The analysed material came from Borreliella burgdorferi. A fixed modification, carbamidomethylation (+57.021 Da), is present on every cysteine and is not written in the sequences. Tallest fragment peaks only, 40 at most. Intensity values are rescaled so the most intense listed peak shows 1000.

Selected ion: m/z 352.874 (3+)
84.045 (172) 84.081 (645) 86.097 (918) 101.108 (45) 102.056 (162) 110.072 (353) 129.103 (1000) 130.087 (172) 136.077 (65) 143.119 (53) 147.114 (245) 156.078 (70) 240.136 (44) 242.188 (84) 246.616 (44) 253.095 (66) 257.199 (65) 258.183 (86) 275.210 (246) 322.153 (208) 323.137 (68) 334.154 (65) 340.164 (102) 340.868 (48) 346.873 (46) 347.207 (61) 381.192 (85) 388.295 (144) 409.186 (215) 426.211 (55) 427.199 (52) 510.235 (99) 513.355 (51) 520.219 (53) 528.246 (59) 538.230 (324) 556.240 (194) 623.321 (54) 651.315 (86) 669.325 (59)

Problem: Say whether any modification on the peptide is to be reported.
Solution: The answer is yes: acetylation on the N-terminus.

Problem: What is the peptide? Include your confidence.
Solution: (ac)-ENRNIIKK (90%)

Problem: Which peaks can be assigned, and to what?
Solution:
84.045	immonium E-18
84.081	immonium K-17
86.097	immonium L/I
101.108	immonium K
102.056	immonium E
129.103	y1-18
130.087	y1-17
147.114	y1
257.199	y2-18
258.183	y2-17
275.210	y2
346.873	parent-18(3+)
347.207	parent-17(3+)
388.295	y3